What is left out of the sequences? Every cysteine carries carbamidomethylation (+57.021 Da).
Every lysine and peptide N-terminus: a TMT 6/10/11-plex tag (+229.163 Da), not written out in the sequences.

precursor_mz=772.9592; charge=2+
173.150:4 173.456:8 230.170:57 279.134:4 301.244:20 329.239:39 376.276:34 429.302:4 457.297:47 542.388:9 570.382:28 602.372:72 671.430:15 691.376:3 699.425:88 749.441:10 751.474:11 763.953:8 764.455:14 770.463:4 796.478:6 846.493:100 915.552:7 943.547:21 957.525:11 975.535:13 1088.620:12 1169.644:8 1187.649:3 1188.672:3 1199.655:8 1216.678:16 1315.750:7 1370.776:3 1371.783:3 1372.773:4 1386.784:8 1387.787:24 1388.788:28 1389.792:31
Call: VQLEPFPEK
Confidence in the match: high
Modifications: only the fixed ones
Elemental formula: C67[13C]8H119N13[15N]2O19
Matched intensity: 81%
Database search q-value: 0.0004
Protein: Deoxyguanosine kinase, mitochondrial (DGUOK, Q16854)
Protein positions: 121-129
Measured neutral mass: 1543.904 Da
Peak identities:
173.150 4 ?
173.456 8 ?
230.170 57 whole tag
279.134 4 ?
301.244 20 a(1)
329.239 39 b(1)
376.276 34 y(1)
429.302 4 a(2)
457.297 47 b(2)
542.388 9 a(3)
570.382 28 b(3)
602.372 72 y(3)
671.430 15 a(4)
691.376 3 ?
699.425 88 b(4)
749.441 10 y(4)
751.474 11 ?
763.953 8 p-H2O++
764.455 14 p-H2O++ isotope
770.463 4 ?
796.478 6 b(5)
846.493 100 y(5)
915.552 7 a(6)
943.547 21 b(6)
957.525 11 y(6)-H2O
975.535 13 y(6)
1088.620 12 y(7)
1169.644 8 b(8)
1187.649 3 ?
1188.672 3 ?
1199.655 8 y(8)-NH3
1216.678 16 y(8)
1315.750 7 ?
1370.776 3 ?
1371.783 3 ?
1372.773 4 ?
1386.784 8 ?
1387.787 24 ?
1388.788 28 ?
1389.792 31 ?

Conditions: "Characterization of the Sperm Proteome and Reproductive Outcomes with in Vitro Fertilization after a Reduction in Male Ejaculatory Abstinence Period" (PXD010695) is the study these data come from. This sample is of Homo sapiens origin. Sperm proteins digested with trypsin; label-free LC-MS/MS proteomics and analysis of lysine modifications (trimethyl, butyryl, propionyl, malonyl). Recorded for this sample: material: sperm from semen; clinical group: normal. The digesting enzyme was trypsin. Which instrument and fragmentation? Orbitrap Fusion and HCD.